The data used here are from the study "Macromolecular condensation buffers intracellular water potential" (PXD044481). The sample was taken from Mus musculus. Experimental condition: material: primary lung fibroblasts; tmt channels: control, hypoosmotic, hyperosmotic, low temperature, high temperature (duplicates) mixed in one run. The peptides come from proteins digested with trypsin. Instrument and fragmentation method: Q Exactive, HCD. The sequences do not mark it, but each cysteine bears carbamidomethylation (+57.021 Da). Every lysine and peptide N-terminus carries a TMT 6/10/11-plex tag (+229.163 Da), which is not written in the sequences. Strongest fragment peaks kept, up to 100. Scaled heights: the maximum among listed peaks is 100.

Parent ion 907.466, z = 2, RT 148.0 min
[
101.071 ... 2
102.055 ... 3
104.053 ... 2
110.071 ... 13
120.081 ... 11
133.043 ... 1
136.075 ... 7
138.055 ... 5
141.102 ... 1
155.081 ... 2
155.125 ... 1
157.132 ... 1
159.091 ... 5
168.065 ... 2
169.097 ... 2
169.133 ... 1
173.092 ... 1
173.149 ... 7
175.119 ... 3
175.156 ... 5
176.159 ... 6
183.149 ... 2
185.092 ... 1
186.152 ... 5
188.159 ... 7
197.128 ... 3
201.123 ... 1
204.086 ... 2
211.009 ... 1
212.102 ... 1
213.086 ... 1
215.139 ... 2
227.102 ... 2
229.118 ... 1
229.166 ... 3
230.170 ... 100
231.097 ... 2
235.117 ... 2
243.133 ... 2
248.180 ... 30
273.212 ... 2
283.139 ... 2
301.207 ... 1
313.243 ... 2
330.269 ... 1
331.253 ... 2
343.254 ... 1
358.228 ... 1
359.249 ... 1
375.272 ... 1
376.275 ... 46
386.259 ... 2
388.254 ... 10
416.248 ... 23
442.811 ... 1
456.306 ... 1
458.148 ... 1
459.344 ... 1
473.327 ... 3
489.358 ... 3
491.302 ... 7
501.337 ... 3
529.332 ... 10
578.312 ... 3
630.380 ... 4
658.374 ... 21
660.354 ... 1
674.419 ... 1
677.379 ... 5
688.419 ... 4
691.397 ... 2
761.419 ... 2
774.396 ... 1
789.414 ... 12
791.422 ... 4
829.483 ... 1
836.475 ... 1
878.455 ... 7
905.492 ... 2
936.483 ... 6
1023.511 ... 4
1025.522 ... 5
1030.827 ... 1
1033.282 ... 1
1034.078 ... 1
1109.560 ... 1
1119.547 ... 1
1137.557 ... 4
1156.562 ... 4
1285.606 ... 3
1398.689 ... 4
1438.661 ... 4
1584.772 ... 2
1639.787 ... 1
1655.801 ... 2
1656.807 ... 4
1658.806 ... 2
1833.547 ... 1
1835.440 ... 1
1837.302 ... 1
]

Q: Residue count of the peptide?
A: Peptide length = 10 residues.

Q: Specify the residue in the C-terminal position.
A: That is lysine (K).

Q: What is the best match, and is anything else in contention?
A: WLEMFSNWDK, probability 0.99

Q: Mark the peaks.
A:
- 376.28: y1+
- 491.30: y2+
- 677.38: y3+
- 791.42: y4+
- 878.46: y5+
- 1025.52: y6+
- 1156.56: y7+
- 1285.61: y8+
- 1398.69: y9+
- 416.25: b1+
- 529.33: b2+
- 658.37: b3+
- 789.41: b4+
- 936.48: b5+
- 1023.51: b6+
- 1137.56: b7+
- 1438.66: b9+
- 359.25: y1-NH3+
- 660.35: y3-NH3+
- 774.40: y4-NH3+
- 1119.55: b7-H2O+
- 388.25: a1+
- 501.34: a2+
- 630.38: a3+
- 761.42: a4+
- 1109.56: a7+
- 215.14: internal LE-CO
- 243.13: internal LE
- 102.06: imm E
- 104.05: imm M
- 120.08: imm F
- 159.09: imm W
- 230.17: cleaved tag